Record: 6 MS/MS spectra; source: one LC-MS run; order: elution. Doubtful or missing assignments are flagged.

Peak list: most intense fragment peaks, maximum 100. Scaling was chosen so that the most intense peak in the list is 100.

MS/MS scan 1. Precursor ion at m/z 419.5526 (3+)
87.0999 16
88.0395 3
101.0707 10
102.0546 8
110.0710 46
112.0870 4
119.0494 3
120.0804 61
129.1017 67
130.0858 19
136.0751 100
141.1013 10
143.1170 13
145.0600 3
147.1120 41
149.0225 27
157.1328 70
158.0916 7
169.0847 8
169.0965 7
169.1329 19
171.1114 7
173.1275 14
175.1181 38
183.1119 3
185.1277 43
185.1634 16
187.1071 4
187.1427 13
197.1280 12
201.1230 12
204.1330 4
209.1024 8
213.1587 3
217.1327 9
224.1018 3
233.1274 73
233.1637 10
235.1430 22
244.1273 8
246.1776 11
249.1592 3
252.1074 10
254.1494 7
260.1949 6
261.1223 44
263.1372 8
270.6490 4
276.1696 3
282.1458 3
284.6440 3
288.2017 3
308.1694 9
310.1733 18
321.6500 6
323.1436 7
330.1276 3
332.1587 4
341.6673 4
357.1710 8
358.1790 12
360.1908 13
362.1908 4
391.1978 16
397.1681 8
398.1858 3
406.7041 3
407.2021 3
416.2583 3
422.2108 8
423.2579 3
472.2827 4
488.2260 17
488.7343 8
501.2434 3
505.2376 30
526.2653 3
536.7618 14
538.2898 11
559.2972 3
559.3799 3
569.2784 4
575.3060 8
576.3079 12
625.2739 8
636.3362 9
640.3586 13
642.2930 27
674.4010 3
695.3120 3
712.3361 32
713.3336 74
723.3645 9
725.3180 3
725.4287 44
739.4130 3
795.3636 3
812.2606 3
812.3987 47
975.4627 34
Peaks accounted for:
y(1) 147.11
y(2) 244.13
y(3) 391.20
y(4) 505.24
y(5) 642.29
y(5)++ 321.65
y(6) 713.33
y(6)++ 357.17
y(7) 812.40
y(7)++ 406.70
y(8) 975.46
y(9)++ 536.76
y(9)+++ 358.18
b(2) 185.13
y(1)-H2O 129.10
y(1)-NH3 130.09
y(5)-NH3 625.27
y(7)-NH3++ 398.19
a(2) 157.13
int. AP-CO 141.10
int. VA-CO 143.12
int. AP 169.10
int. VA 171.11
int. AH 209.10
int. PY-CO 233.13
int. YV-CO 235.14
int. HN 252.11
int. PY 261.12
int. YV 263.14
int. VAH 308.17
int. AHN 323.14
int. APY 332.16
int. PYV 360.19
int. VAHN 422.21
imm H 110.07
imm F 120.08
imm Y 136.08
Matches:
1) IAPYVAHNFN(-nh3)K: likely, 65%
2) IAPYVAHN(-nh3)FNK: unlikely, 5%

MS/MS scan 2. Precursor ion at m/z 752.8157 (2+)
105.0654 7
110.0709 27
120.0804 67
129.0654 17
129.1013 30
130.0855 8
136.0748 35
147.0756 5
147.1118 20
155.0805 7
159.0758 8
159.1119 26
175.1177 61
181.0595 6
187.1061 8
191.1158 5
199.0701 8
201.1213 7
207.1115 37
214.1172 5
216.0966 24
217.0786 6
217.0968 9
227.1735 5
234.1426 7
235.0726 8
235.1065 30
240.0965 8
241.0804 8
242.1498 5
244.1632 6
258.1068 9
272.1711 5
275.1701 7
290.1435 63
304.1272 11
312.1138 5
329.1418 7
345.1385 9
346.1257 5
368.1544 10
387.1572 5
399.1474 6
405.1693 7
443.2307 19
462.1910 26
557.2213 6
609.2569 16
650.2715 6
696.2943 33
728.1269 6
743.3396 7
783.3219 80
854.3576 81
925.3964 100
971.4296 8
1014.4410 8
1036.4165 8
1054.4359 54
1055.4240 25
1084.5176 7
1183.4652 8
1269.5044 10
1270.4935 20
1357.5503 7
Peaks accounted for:
y(1) 175.12
y(2) 290.14
y(3) 405.17
y(4) 462.19
y(5) 609.26
y(6) 696.29
y(7) 783.32
y(8) 854.36
y(9) 925.40
y(10) 1054.44
y(11) 1183.47
y(13) 1357.55
b(2) 235.11
y(3)-H2O 387.16
y(10)-H2O 1036.42
b(2)-H2O 217.10
b(3)-H2O 304.13
a(2) 207.11
int. AS 159.08
int. SQ(deam)-H2O 199.07
int. SQ(deam) 217.08
imm F 120.08
Matches:
1) FSSQ(deam)EAASSFGDDR: probable, 85%
2) FSSQEAASSFGDDR selected as M+1: unlikely, 10%
Chemical formula: C62H89N17O27
Protein match: Propionyl-CoA carboxylase alpha chain, mitochondrial (Pcca, Q91ZA3)
Protein's organism: Mus musculus

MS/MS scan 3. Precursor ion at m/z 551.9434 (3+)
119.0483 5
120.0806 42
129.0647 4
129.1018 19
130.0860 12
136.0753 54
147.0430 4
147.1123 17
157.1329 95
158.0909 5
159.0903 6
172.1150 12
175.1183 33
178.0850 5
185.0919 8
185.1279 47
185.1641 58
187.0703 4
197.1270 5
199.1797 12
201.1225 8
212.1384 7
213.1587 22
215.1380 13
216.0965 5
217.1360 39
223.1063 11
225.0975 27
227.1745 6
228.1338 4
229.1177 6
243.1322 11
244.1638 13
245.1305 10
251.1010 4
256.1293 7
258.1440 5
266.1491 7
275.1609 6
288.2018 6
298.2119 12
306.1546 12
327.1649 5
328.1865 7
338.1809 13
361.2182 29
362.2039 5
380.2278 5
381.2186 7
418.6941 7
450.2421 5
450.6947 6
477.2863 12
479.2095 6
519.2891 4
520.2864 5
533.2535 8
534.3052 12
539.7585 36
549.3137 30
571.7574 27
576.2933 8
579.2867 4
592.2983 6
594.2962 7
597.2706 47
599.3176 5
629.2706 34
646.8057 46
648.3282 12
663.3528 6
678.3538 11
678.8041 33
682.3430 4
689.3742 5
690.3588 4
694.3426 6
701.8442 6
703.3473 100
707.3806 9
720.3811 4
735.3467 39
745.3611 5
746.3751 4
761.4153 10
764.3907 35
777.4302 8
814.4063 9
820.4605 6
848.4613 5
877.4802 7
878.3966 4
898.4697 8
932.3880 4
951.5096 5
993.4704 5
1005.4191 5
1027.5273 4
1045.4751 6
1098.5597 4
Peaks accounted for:
y(1) 175.12
y(3) 361.22
y(5) 629.27
y(8)++ 450.69
y(10)++ 571.76
y(12)++ 678.80
y(13)++ 735.35
b(2) 185.13
b(3) 298.21
y(1)-NH3 158.09
a(2) 157.13
int. LVD 328.19
Matches:
1) AILVDLEP(ox)GTMDSVR with a sodium ion in place of a proton (+21.982 Da); the site is not settled: possible, 55%
2) AILVDLEPGTM(ox)DSVR with a sodium ion in place of a proton (+21.982 Da) (unlocalised): unlikely, 35%

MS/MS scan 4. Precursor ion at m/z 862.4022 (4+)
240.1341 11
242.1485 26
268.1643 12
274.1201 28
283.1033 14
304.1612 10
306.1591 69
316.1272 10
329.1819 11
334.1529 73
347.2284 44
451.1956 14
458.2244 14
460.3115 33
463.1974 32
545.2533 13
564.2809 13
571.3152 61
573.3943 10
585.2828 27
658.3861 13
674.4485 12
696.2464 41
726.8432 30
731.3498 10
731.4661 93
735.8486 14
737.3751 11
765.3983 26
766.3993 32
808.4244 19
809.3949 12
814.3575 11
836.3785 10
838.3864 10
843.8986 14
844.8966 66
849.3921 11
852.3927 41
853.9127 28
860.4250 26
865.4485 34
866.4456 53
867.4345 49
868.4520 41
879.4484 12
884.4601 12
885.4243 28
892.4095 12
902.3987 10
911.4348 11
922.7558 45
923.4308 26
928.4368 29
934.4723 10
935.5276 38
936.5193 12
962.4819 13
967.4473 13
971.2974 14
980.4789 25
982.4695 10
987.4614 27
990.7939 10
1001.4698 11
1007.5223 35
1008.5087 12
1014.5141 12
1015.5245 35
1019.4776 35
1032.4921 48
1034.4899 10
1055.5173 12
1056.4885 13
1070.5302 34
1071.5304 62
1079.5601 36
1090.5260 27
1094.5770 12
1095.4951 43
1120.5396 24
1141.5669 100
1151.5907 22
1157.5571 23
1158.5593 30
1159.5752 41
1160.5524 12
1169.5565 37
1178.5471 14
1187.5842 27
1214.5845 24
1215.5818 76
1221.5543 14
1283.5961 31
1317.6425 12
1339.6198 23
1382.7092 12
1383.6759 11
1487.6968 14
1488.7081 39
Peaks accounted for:
y(3) 347.23
y(4) 460.31
y(5) 573.39
y(6) 674.45
y(7) 731.47
y(9) 935.53
y(11) 1079.56
y(26)+++ 879.45
b(3) 329.18
b(4) 458.22
b(5) 545.25
b(6) 696.25
b(8) 971.30
y(21)-NH3++ 1007.52
b(2)-H2O 240.13
Matches:
1) KEAESC(triox)DC(cam)LQGFQLTHSLGGGTGSGM(ox)GTLLISK: possible, 40%

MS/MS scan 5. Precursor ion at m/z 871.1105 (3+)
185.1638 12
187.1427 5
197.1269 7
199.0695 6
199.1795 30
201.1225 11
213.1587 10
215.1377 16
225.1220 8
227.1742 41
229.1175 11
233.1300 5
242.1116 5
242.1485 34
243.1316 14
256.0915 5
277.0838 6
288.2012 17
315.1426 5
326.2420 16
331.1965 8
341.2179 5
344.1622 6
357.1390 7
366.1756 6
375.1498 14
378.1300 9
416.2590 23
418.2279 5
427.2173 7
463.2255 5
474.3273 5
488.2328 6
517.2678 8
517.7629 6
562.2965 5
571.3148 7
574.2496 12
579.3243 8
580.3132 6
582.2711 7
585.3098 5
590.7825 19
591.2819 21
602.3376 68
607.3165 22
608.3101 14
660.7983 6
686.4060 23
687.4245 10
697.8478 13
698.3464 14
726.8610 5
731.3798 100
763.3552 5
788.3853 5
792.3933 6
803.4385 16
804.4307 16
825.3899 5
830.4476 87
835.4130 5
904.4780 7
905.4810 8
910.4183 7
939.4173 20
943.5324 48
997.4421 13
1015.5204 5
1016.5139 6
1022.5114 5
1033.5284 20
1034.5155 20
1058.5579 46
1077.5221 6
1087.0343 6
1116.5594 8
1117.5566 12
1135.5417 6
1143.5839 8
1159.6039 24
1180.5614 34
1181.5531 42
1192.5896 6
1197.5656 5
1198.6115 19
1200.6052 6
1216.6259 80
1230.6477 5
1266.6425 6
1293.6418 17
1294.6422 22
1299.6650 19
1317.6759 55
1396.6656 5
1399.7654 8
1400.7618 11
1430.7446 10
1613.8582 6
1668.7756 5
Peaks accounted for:
y(2) 288.20
y(3) 416.26
y(4) 602.34
y(5) 731.38
y(6) 830.45
y(7) 943.53
y(8) 1058.56
y(9) 1159.60
y(10) 1216.63
y(11) 1317.68
y(12) 1430.74
y(19)++ 1135.54
b(2) 242.15
b(3) 341.22
b(5) 607.32
b(7) 803.44
b(8) 904.48
b(9) 1033.53
b(9)++ 517.27
b(10) 1180.56
b(10)++ 590.78
b(11) 1293.64
b(12)++ 697.85
y(4)-NH3 585.31
y(10)-H2O 1198.61
y(11)-H2O 1299.67
b(2)-NH3 225.12
b(9)-H2O 1015.52
b(10)-CH4SO 1116.56
b(10)-NH3++ 582.27
b(15)-H2O++ 825.39
a(5) 579.32
int. LV-CO 185.16
int. IT-CO 187.14
int. PV 197.13
int. VT 201.12
int. LV 213.16
int. IT 215.14
int. VE 229.12
int. EM(ox) 277.08
int. WQ 315.14
int. VEH 366.18
int. TGTD 375.15
int. TEM(ox) 378.13
int. PVTE 427.22
int. VEHP 463.23
int. PVTEM(ox) 574.25
b(10)++ iso1 591.28
b(12)++ iso1 698.35
b(8) iso1 905.48
b(10)-CH4SO iso1 1117.56
b(11) iso1 1294.64
Matches:
1) LQVEHPVTEM(ox)ITGTDLVEWQLR selected as M+1: probable, 90%
Chemical formula: C115H184N30O37S
Protein match: Methylcrotonoyl-CoA carboxylase subunit alpha, mitochondrial (Mccc1, Q99MR8)
Protein's organism: Mus musculus

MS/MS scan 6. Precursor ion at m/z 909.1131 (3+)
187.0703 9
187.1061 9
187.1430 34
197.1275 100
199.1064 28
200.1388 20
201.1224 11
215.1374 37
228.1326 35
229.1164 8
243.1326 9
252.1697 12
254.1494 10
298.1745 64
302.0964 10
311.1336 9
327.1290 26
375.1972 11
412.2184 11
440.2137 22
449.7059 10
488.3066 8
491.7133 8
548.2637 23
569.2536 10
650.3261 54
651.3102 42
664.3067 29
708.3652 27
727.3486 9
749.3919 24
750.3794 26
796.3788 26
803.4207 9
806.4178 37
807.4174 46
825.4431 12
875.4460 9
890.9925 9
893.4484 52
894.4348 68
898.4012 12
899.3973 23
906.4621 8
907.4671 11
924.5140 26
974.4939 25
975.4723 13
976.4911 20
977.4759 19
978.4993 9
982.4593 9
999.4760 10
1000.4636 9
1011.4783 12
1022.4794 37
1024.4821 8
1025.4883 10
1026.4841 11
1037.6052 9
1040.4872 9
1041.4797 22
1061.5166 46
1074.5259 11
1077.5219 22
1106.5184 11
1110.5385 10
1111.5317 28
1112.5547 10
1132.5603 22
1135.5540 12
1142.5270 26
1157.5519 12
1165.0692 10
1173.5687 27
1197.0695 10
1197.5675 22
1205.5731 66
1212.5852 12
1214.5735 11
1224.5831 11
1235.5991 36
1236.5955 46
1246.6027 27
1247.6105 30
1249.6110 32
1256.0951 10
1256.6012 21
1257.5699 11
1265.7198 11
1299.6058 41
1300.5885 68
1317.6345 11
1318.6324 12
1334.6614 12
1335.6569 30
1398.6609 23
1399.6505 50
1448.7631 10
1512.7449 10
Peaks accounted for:
y(5) 650.33
y(6) 749.39
y(6)++ 375.20
y(7) 806.42
y(8) 893.45
y(9) 1040.49
y(11) 1212.59
y(12) 1299.61
y(13) 1398.66
y(20)++ 1106.52
y(22)++ 1205.57
y(23)++ 1256.10
b(2) 215.14
b(10) 1077.52
b(11) 1214.57
y(8)-H2O 875.45
y(9)-CH4SO 976.49
y(9)-H2O 1022.48
y(12)-CH4SO 1235.60
y(20)-CH4SO++ 1074.53
y(22)-CH4SO++ 1173.57
y(22)-NH3++ 1197.07
b(2)-H2O 197.13
b(3)-H2O 298.17
a(2) 187.14
y(22)-NH3++ iso1 1197.57
y(12)-CH4SO iso1 1236.60
y(23)++ iso1 1256.60
Matches:
1) LTTPTYGDLN(deam)HLVSATM(ox)SGVTTC(cam)LR: likely, 65%

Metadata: Source organism: Mus musculus. Conditions of this sample: treatment: proximity labeling with Lamp1 bait. Cleaved with trypsin. Fragmentation: HCD; instrument: Q Exactive.